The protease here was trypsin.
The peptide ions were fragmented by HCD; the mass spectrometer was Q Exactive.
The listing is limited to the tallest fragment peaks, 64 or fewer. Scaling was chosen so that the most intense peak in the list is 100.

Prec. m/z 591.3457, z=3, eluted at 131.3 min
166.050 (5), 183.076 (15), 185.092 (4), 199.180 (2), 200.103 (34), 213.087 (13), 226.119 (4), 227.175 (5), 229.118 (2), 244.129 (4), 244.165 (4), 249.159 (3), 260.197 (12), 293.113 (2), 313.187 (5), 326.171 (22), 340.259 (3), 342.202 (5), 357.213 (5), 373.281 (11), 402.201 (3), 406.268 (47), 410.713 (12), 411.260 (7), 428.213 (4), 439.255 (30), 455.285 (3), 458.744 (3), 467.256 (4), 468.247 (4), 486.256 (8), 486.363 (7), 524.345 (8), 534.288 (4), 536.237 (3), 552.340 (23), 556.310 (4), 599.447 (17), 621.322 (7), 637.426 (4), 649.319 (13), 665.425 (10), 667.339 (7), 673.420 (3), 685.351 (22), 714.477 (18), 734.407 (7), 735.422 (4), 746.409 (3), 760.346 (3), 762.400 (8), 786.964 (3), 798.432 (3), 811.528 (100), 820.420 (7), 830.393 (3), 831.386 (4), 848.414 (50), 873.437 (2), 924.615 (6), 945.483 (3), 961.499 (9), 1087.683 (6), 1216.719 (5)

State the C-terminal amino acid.
That is lysine (K).

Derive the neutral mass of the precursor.
1771.015 Da; that is (m/z − 1.00728) times 3.

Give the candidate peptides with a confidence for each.
AQLDKEYLPDLLILK
Reliability: 99%
Other contenders: none

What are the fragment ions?
260.197 [y2], 373.281 [y3], 486.363 [y4], 599.447 [y5], 714.477 [y6], 811.528 [y7], 406.268 [y7++], 924.615 [y8], 1087.683 [y9], 1216.719 [y10], 786.964 [y13++], 200.103 [b2], 313.187 [b3], 428.213 [b4], 556.310 [b5], 685.351 [b6], 848.414 [b7], 961.499 [b8], 183.076 [b2-NH3], 667.339 [b6-H2O], 831.386 [b7-NH3], 820.420 [a7], 185.092 [internal-PD-CO], 199.180 [internal-LL-CO], 213.087 [internal-PD], 227.175 [internal-LL], 229.118 [internal-LD], 244.129 [internal-DK], 293.113 [internal-EY], 326.171 [internal-LPD], 340.259 [internal-LLI], 342.202 [internal-DLL], 357.213 [internal-LDK], 439.255 [internal-LPDL], 455.285 [internal-DLLI], 486.256 [internal-LDKE], 536.237 [internal-DKEY], 552.340 [internal-PDLLI], 665.425 [internal-PDLLIL]

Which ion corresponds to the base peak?
That's y7 at m/z 811.528, in other words the last 7 residues (PDLLILK), charge 1+.